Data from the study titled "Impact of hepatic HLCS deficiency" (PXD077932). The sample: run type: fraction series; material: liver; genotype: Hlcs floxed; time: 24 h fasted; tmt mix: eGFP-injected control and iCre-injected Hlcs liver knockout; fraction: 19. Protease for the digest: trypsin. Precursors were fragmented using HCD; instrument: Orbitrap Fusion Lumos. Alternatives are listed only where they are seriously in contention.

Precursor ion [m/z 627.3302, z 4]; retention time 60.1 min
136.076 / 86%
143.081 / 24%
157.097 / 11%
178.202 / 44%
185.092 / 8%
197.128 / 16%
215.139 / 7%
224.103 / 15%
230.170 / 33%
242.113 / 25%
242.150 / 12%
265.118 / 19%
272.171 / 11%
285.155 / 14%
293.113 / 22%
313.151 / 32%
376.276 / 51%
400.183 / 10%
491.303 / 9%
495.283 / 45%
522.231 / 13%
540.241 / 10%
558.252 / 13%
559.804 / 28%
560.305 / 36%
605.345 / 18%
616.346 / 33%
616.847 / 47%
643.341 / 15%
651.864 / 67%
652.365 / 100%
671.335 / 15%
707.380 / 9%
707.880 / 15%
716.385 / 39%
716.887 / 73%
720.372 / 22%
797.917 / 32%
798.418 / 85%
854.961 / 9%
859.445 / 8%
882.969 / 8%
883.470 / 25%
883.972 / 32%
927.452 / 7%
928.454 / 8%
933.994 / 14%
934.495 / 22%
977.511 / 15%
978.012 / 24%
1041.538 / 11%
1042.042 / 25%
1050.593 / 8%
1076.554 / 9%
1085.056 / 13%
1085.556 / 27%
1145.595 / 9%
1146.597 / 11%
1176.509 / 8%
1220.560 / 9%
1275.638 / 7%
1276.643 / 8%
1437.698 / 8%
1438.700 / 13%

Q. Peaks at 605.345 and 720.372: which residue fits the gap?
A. The match is aspartate (D): gap 115.027, residue mass 115.027.

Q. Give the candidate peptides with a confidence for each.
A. AAVPSGASTGIYEALELRDNDK[+229.1629] [99%]

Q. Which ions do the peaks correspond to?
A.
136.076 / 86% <Y immonium>
143.081 / 24% <b2>
157.097 / 11% <none>
178.202 / 44% <none>
185.092 / 8% <none>
197.128 / 16% <none>
215.139 / 7% <none>
224.103 / 15% <int. PSG-H2O>
230.170 / 33% <tag ion>
242.113 / 25% <int. PSG>
242.150 / 12% <b3>
265.118 / 19% <none>
272.171 / 11% <none>
285.155 / 14% <none>
293.113 / 22% <none>
313.151 / 32% <int. PSGA>
376.276 / 51% <y1>
400.183 / 10% <int. PSGAS>
491.303 / 9% <y2>
495.283 / 45% <y6(2+)>
522.231 / 13% <none>
540.241 / 10% <none>
558.252 / 13% <none>
559.804 / 28% <y7(2+)>
560.305 / 36% <y7(2+) iso1>
605.345 / 18% <y3>
616.346 / 33% <y8(2+)>
616.847 / 47% <y8(2+) iso1>
643.341 / 15% <none>
651.864 / 67% <y9(2+)>
652.365 / 100% <y9(2+) iso1>
671.335 / 15% <none>
707.380 / 9% <y10-H2O(2+)>
707.880 / 15% <y10-H2O(2+) iso1>
716.385 / 39% <y10(2+)>
716.887 / 73% <none>
720.372 / 22% <y4>
797.917 / 32% <y11(2+)>
798.418 / 85% <none>
854.961 / 9% <none>
859.445 / 8% <y5-NH3>
882.969 / 8% <y13(2+)>
883.470 / 25% <none>
883.972 / 32% <none>
927.452 / 7% <none>
928.454 / 8% <none>
933.994 / 14% <none>
934.495 / 22% <none>
977.511 / 15% <none>
978.012 / 24% <none>
1041.538 / 11% <none>
1042.042 / 25% <none>
1050.593 / 8% <none>
1076.554 / 9% <none>
1085.056 / 13% <none>
1085.556 / 27% <none>
1145.595 / 9% <none>
1146.597 / 11% <none>
1176.509 / 8% <none>
1220.560 / 9% <none>
1275.638 / 7% <none>
1276.643 / 8% <none>
1437.698 / 8% <none>
1438.700 / 13% <none>

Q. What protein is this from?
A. Alpha-enolase (Eno1, P17182), residues 33 to 54; it is shared, with other genes numbering 1.

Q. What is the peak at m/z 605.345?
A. For m/z 605.345, the assignment is y3: the last 3 residues (NDK), charge 1+.